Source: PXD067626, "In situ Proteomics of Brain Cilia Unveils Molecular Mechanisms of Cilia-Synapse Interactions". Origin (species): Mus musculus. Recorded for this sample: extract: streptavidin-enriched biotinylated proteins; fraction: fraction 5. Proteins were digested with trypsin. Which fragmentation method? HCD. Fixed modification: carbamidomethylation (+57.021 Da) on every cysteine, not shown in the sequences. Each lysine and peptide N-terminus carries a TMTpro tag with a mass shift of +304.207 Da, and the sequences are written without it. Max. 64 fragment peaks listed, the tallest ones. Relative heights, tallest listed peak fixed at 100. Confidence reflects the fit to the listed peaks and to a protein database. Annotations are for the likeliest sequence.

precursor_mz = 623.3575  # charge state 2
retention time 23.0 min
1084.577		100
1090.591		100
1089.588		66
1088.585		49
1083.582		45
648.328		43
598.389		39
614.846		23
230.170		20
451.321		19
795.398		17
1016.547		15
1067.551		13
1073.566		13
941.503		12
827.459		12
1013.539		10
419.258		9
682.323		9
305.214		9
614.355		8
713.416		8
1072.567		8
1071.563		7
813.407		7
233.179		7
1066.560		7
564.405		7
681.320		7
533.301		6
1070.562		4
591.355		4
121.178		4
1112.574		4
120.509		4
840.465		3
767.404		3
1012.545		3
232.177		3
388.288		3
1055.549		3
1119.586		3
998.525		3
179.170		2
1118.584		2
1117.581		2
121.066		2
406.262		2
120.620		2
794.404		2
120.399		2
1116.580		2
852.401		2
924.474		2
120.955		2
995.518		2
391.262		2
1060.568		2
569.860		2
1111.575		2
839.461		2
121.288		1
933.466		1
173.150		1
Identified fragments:
648.328 → b5
598.389 → y2
614.846 → parent-NH3++
451.321 → y1
795.398 → b6
827.459 → y5
419.258 → b2
305.214 → tag ion
614.355 → parent-H2O++
713.416 → y3
533.301 → b4
767.404 → a6
391.262 → a2
Call: GGGGDFK
Estimated probability: 0.85
Modifications: only the fixed ones
Intensity explained: 26%
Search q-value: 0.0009
Protein: Nucleolin (Ncl, P09405)
Position in protein: 692-698
Protein's organism: Mus musculus
Order taken from the database: G1-G2